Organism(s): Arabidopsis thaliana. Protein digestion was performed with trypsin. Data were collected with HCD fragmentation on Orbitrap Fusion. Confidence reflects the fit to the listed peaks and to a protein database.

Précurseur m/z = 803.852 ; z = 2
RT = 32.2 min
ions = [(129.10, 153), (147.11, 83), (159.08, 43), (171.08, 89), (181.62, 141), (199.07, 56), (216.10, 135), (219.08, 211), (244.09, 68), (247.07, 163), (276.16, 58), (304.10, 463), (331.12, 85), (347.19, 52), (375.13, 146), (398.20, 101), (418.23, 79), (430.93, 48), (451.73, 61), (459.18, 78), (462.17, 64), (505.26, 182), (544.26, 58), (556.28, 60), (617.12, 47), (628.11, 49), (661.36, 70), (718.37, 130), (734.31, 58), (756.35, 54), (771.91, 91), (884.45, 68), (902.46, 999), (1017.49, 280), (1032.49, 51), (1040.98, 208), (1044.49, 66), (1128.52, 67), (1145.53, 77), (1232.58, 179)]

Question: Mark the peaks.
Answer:
mz,ion
129.10,y1-H2O
147.11,y1
159.08,internal AS
216.10,internal SQ
219.08,a2
244.09,internal QD
247.07,b2
276.16,y2
304.10,b3
331.12,internal SQD
347.19,y3
375.13,b4
398.20,internal PSGGV
418.23,y4
451.73,y10(2+)
462.17,b5
505.26,y5
661.36,y7
718.37,y8
884.45,y10-H2O
902.46,y10
1017.49,y11
1128.52,y12-NH3
1145.53,y12
1232.58,y13

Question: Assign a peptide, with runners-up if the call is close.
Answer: DMGASQDPSGGVSAAEK
Estimated confidence: near certain

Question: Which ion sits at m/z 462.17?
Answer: That's b5 at m/z 462.17, in other words the first 5 residues (DMGAS), charge 1+.

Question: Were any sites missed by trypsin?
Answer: Count: 0.

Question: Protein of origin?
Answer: Polyadenylate-binding protein 1 (PABN1, Q93VI4), residues 81 to 97 (other genes whose proteins hold it: 1).